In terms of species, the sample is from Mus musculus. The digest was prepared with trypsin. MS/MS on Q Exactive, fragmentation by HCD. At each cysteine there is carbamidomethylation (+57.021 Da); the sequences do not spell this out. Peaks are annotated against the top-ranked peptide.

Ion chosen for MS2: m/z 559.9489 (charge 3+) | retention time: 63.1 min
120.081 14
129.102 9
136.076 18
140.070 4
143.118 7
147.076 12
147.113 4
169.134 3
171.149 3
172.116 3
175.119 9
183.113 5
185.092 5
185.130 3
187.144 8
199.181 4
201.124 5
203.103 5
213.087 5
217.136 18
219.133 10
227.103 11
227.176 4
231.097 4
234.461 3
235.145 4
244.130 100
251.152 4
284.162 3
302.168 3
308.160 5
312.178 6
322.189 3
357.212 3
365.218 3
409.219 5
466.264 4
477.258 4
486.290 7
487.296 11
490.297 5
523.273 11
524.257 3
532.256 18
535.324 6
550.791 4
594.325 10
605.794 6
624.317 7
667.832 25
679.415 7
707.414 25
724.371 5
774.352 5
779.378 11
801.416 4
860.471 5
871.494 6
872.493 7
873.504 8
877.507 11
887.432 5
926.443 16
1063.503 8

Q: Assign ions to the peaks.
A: 175.119 is y1 +R, 490.297 is y4 +TLT, 779.378 is y6 +CE, 926.443 is y7 +F, 1063.503 is y8 +H, 532.256 is y8^2, 624.317 is y10^2 +AL, 667.832 is y11^2 +S, 724.371 is y12^2 +I, 231.097 is b2 +ET, 213.087 is b2-18, 203.103 is a2, 322.189 is internal ALH, 409.219 is internal SALH, 120.081 is immonium F

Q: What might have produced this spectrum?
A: ETISALHFCETLTR - 0.99